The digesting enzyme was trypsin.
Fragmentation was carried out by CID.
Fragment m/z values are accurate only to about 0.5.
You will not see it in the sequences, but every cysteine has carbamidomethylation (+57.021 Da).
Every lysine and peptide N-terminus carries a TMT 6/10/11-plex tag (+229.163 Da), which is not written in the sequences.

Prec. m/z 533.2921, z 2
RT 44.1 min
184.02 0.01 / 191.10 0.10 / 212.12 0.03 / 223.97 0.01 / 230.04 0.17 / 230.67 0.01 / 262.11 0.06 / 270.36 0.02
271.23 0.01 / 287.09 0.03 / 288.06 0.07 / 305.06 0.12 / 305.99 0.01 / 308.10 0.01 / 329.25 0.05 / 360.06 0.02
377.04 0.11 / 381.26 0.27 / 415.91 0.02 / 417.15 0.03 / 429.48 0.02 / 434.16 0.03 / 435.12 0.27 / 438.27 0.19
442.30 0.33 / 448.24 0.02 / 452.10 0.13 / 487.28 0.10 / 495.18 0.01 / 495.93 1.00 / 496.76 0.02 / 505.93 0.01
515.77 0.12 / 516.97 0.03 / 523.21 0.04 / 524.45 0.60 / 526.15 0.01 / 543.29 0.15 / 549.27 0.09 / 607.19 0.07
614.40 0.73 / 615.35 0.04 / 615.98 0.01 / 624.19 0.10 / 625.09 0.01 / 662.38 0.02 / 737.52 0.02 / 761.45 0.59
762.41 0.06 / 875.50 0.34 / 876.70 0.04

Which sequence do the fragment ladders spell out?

The precursor appears at m/z 533.2921 with charge 2+; its neutral mass is 1064.570 Da.

y-ion ladder, read starting at the C-terminus, from H2O plus a proton (19.018):
y2 191.10: +172.08 = a gap that may be A + T, or D + G (this step gives no order)
y3 305.06: +113.96 = N
y4 452.10: +147.04 = F
y5 523.21: +71.11 = A
y6 624.19: +100.98 = T
Subtracting the last y ion from MH+: 441.39 = a gap that may be D + P, or L/I + V, after taking off the terminal +229.16 (this step gives no order)

With a proton (1.007) as the starting point, the b ladder from the N-terminus reads:
b1 329.25: +328.24 = V with the terminal +229.16
b2 442.30: +113.05 = L/I
b3 543.29: +100.99 = T
b4 614.40: +71.11 = A
b5 761.45: +147.05 = F
b6 875.50: +114.05 = N
Delta (MH+ - H2O - last b): 172.07 = a gap that may be A + T, or D + G (this step gives no order)

What the steps support is VLTAFN[172.08]; they leave the rest open. L stands for leucine or isoleucine, which have the same mass.

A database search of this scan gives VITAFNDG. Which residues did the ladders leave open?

DG accounts for the 172.08 gap (calc. 172.048).
Whole peptide: calculated 1064.571 Da, measured 1064.570.

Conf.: 99%
Assigned peaks: 191.10: y2, 287.09: y3-18, 288.06: y3-17, 305.06: y3, 329.25: b1, 434.16: y4-18, 435.12: y4-17, 442.30: b2, 452.10: y4, 523.21: y5, 524.45: p-18^2, 543.29: b3, 607.19: y6-17, 614.40: b4, 615.35: b4 isotope, 624.19: y6, 625.09: y6 isotope, 761.45: b5, 762.41: b5 isotope, 875.50: b6